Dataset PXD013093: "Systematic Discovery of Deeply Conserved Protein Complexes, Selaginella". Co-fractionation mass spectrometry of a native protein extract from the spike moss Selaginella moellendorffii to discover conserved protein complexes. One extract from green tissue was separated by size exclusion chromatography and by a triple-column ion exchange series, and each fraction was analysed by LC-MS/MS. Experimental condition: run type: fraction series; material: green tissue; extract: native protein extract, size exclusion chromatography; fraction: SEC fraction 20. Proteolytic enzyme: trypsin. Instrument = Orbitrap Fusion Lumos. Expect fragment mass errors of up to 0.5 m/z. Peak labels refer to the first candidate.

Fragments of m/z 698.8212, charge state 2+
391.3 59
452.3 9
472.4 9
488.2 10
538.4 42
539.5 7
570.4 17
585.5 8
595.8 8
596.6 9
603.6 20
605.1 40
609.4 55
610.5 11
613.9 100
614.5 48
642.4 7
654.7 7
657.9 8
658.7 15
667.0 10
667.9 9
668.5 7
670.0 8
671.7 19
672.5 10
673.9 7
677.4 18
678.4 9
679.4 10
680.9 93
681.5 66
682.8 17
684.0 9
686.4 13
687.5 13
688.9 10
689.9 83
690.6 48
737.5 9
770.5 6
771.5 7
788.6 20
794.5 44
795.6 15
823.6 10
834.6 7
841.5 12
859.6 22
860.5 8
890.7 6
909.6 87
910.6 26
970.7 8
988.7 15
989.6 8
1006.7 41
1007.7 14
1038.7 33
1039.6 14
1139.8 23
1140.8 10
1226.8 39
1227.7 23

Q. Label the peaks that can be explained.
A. y3 +SER 391.3, y4 +F 538.4, y5 +A 609.4, y6 +Q 737.5, y7 +G 794.5, y8 +D 909.6, y9 +E 1038.7, y10 +T 1139.8, y10++ 570.4, y11 +S 1226.8, y11++ 613.9, b5 488.2, b6 +D 603.6, b8 +GQ 788.6, b9 +A 859.6, b10 +F 1006.7, y12-H2O++ 654.7, b6-H2O 585.5, b7-H2O 642.4, b8-H2O 770.5, b8-NH3 771.5, b9-H2O 841.5, b10-H2O 988.7, precursor-H2O++ 689.9, y4 isotope 539.5, y5 isotope 610.5, y7 isotope 795.6, b9 isotope 860.5, y8 isotope 910.6, b10-H2O isotope 989.6, b10 isotope 1007.7, y9 isotope 1039.6, y10 isotope 1140.8, y11 isotope 1227.7

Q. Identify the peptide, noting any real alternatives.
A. AVSTEDGQAFSER (0.99)

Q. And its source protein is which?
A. Rab family GTPase (Rab11;A1b-1, D8RE14), residues 134 to 146.

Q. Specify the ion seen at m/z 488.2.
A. m/z 488.2 corresponds to b5, i.e. the first 5 residues (AVSTE), charge 1+.

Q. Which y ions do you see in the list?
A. y3, y4, y5, y6, y7, y8, y9, y10 and y11.